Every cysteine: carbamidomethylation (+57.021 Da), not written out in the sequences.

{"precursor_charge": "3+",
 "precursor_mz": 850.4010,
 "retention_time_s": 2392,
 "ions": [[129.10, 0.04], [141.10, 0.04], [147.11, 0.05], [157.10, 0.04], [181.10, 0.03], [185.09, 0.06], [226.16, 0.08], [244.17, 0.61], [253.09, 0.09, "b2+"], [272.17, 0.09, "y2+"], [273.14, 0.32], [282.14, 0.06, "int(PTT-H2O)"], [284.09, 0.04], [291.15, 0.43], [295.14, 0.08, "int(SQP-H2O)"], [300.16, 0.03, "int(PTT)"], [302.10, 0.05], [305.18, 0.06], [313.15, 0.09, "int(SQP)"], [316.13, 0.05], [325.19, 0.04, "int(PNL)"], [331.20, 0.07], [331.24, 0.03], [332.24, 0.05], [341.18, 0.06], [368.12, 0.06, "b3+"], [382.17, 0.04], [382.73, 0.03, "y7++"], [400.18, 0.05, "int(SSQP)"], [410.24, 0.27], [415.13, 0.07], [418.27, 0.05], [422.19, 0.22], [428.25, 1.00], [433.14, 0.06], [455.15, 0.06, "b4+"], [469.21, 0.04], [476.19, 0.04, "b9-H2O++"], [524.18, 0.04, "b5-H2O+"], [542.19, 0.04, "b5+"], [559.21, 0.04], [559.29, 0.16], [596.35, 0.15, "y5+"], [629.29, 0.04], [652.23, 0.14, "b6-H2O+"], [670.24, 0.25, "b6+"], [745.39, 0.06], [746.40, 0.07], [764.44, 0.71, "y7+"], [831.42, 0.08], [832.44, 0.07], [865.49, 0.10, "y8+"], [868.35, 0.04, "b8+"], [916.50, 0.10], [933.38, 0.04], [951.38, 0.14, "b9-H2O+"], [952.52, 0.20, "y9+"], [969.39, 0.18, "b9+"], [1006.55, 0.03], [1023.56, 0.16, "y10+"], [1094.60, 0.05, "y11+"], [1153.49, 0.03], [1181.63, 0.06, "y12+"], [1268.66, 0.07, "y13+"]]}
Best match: N(deam)HDSSQPTTPSQSSAASTPAPNLPR 0.99
Modified residues: deamidation on N1
Elemental formula: C104H165N33O42
Monoisotopic mass: 2548.1790 Da
Matched intensity: 40%
Bond coverage: 16 of 24
Source protein: Multivesicular body subunit 12B (MVB12B, Q9H7P6)
Residues: 197-221
Protein's organism: Homo sapiens
Precursor neutral mass: 2548.181 Da
Order not fixed by the main ion series: N1-H2, P7-T8, P10-Q12, P19-A20, P21-L23, P24-R25

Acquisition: The origin of the sample is Homo sapiens. Sample conditions: clinical group: histologically normal; time: adult; material: frontal cortex; extract: basic reversed-phase peptide fractionation; method: basic reversed-phase fractionation, LTQ Orbitrap Elite; fraction: 20. Enzymatic digestion was performed using trypsin. Peptide fragmentation: HCD.